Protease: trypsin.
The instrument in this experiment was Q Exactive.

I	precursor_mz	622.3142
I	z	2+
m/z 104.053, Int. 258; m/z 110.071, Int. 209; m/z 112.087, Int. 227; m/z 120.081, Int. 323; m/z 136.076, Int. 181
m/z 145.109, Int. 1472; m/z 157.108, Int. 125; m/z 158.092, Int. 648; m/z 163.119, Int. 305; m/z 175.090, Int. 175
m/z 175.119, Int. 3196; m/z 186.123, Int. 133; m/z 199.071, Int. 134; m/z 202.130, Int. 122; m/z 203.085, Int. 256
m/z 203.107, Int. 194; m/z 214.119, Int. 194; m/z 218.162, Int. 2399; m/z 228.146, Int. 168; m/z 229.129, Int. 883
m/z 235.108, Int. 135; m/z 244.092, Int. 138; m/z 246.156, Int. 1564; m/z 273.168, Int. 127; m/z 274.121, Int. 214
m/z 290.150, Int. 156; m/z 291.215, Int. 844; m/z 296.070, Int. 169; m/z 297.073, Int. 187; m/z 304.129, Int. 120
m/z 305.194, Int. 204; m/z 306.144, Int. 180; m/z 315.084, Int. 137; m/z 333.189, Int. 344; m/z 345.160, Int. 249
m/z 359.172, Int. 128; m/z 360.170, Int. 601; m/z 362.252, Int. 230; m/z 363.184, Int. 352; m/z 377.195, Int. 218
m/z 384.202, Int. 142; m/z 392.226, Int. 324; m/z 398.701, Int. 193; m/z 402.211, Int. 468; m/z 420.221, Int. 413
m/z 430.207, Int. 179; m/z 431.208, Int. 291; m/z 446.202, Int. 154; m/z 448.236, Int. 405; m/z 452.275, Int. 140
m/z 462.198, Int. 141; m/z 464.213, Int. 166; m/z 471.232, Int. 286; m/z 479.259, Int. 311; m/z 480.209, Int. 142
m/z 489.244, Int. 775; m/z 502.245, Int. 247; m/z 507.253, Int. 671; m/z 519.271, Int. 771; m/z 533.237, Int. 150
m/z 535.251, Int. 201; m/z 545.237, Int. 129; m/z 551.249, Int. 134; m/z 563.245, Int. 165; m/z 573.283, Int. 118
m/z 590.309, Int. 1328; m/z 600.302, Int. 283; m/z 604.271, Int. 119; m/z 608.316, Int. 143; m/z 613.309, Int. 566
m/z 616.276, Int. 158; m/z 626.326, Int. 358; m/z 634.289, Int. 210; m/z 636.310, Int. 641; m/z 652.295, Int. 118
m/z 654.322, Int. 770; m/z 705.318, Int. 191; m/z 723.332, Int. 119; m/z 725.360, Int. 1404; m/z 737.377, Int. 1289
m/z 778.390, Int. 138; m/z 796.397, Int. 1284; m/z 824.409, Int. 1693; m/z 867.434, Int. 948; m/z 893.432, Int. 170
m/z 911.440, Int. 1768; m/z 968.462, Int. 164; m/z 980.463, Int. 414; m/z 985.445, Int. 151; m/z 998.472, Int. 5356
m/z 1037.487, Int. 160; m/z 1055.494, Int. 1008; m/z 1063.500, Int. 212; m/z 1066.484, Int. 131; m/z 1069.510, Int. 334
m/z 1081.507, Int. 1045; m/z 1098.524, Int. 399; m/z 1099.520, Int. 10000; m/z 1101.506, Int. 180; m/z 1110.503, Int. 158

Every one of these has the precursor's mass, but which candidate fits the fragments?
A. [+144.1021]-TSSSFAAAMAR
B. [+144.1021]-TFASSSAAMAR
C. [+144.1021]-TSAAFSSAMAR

It's A: [+144.1021]-TSSSFAAAMAR.

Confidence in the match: 99%
Annotated peaks: immonium M = 104.05, immonium R-NH3 = 112.09, immonium F = 120.08, intact tag = 145.11, y1-H2O = 157.11, y1-NH3 = 158.09, int AM-CO = 175.09, y1 = 175.12, int AM = 203.09, int AAA = 214.12, a1 = 218.16, y2-H2O = 228.15, y2-NH3 = 229.13, int SF = 235.11, b1 = 246.16, int AAM = 274.12, int FAA = 290.15, a2 = 305.19, int SFA = 306.14, b2 = 333.19, int AAAM = 345.16, y3-NH3 = 360.17, y3 = 377.20, a3 = 392.23, b3-H2O = 402.21, b3 = 420.22, y4-NH3 = 431.21, y4 = 448.24, a4 = 479.26, b4-H2O = 489.24, y5-NH3 = 502.25, b4 = 507.25, y5 = 519.27, y6-NH3 = 573.28, y6 = 590.31, prec-H2O(2+) = 613.31, a5 = 626.33, b5-H2O = 636.31, b5 = 654.32, b6 = 725.36, y7 = 737.38, b7-H2O = 778.39, b7 = 796.40, y8 = 824.41, b8 = 867.43, y9-H2O = 893.43, y9 = 911.44, b9-H2O = 980.46, b9 = 998.47, b10 = 1069.51